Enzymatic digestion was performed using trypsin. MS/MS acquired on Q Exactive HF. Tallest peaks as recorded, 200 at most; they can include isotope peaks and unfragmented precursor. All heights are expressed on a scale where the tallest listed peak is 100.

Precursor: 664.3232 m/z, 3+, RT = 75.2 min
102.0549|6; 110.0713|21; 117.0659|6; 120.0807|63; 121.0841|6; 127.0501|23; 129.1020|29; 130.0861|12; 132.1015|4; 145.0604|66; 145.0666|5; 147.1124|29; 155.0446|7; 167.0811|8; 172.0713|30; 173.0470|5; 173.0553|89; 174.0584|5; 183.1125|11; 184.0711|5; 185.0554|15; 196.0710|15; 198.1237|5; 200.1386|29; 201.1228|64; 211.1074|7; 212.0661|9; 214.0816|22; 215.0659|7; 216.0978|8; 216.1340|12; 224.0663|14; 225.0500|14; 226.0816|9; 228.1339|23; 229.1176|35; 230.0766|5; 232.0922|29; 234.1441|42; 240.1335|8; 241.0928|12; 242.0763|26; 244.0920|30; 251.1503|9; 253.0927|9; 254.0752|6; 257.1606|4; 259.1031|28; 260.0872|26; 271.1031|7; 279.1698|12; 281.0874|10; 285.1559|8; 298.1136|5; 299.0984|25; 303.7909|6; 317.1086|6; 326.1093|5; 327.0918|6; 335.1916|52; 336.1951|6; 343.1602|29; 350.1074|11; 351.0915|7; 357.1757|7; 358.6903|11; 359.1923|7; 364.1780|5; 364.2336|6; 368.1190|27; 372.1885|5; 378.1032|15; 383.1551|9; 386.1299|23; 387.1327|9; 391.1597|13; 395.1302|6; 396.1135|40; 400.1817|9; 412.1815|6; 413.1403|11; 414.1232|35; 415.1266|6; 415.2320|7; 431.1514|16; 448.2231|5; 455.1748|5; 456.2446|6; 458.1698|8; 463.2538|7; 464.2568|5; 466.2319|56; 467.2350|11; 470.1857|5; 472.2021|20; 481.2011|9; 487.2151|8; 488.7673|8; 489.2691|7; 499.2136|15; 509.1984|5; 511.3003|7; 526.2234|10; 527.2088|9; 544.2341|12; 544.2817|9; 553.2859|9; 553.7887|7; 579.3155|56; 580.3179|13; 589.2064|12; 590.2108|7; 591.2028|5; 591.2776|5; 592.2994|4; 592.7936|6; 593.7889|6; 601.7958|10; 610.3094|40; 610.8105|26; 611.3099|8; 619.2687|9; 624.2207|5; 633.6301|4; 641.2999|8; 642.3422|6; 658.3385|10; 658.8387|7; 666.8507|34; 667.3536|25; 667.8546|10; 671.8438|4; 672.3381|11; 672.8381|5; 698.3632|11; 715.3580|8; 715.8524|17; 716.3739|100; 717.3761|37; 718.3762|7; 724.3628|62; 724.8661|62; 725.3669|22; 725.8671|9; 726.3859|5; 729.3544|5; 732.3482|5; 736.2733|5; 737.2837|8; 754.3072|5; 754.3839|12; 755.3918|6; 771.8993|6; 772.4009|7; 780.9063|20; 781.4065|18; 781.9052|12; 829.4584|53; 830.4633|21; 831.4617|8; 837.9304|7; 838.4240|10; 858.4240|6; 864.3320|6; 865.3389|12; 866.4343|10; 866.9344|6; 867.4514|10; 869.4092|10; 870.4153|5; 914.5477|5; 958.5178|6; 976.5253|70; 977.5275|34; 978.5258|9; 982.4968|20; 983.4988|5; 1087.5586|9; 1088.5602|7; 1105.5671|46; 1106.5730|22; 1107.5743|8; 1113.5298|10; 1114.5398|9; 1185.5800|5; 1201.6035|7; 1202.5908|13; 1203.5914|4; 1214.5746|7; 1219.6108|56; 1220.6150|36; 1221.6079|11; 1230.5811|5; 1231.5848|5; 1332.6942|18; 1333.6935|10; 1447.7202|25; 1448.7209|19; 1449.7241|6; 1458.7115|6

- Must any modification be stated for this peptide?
  Negative.

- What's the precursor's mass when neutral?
  1989.948 Da, from (m/z − 1.00728) × 3.

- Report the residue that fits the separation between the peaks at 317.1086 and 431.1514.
  The residue matching the gap of 114.0428 is asparagine (N), residue mass 114.0429.

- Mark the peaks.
  y(1) +K 147.1124
y(2) +S 234.1441
y(3) +T 335.1916
y(4) +M 466.2319
y(5) +L 579.3155
y(6) +H 716.3739
y(6) 2+ 358.6903
y(7) +L 829.4584
y(7) 2+ 415.2320
y(8) +F 976.5253
y(8) 2+ 488.7673
y(9) +E 1105.5671
y(9) 2+ 553.2859
y(10) +N 1219.6108
y(10) 2+ 610.3094
y(11) +L 1332.6942
y(11) 2+ 666.8507
y(12) +D 1447.7202
y(12) 2+ 724.3628
y(13) 2+ +I 780.9063
y(14) 2+ +N 837.9304
y(15) 2+ +G 866.4343
b(2) +DG 173.0553
b(3) +S 260.0872
b(4) +G 317.1086
b(5) +N 431.1514
b(6) +I 544.2341
y(1)-H2O 129.1020
y(1)-NH3 130.0861
y(2)-H2O 216.1340
y(4)-H2O 448.2231
y(6)-H2O 698.3632
y(8)-H2O 958.5178
y(9)-H2O 1087.5586
y(9)-H2O 2+ 544.2817
y(10)-H2O 1201.6035
y(10)-NH3 1202.5908
y(10)-NH3 2+ 601.7958
y(11)-NH3 2+ 658.3385
y(12)-H2O 2+ 715.3580
y(12)-NH3 2+ 715.8524
y(13)-H2O 2+ 771.8993
b(2)-H2O 155.0446
b(3)-H2O 242.0763
b(4)-H2O 299.0984
b(5)-H2O 413.1403
b(5)-NH3 414.1232
b(6)-H2O 526.2234
b(6)-NH3 527.2088
a(2) 145.0604
a(3) 232.0922
int GN 172.0713
int NI-CO 200.1386
int ID-CO 201.1228
int NE-CO 216.0978
int NE-H2O 226.0816
int NI 228.1339
int ID 229.1176
int SGN-H2O 241.0928
int NE 244.0920
int LH 251.1503
int SGN 259.1031
int GNI 285.1559
int NID 343.1602
int LNE 357.1757
int LHL 364.2336
int SGNI 372.1885
int NEF 391.1597
int GNID 400.1817
int NIDL 456.2446
int DLNE 472.2021
int FLHL 511.3003
imm. E 102.0549
imm. H 110.0713
imm. F 120.0807
imm. F isotope 121.0841
b(2) isotope 174.0584
y(3) isotope 336.1951
y(6) 2+ isotope 359.1923
b(5)-NH3 isotope 415.1266
y(4) isotope 467.2350
y(8) 2+ isotope 489.2691
y(9) 2+ isotope 553.7887
y(5) isotope 580.3179
y(10) 2+ isotope 610.8105
y(10) 2+ 2nd isotope 611.3099
y(11)-NH3 2+ isotope 658.8387
y(11) 2+ isotope 667.3536
y(11) 2+ 2nd isotope 667.8546
y(6) isotope 717.3761
y(6) 2nd isotope 718.3762
y(12) 2+ isotope 724.8661
y(12) 2+ 2nd isotope 725.3669
y(12) 2+ 3rd isotope 725.8671
y(13)-H2O 2+ isotope 772.4009
y(13) 2+ isotope 781.4065
y(13) 2+ 2nd isotope 781.9052
y(7) isotope 830.4633
y(7) 2nd isotope 831.4617
y(15) 2+ isotope 866.9344
y(8) isotope 977.5275
y(8) 2nd isotope 978.5258
y(9)-H2O isotope 1088.5602
y(9) isotope 1106.5730
y(9) 2nd isotope 1107.5743
y(10)-NH3 isotope 1203.5914
y(10) isotope 1220.6150
y(10) 2nd isotope 1221.6079
y(11) isotope 1333.6935
y(12) isotope 1448.7209
y(12) 2nd isotope 1449.7241

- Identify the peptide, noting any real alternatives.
  #1 DGSGNIDLNEFLHLMTSK (secure, 99%)

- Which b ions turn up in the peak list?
  b2, b3, b4, b5 and b6.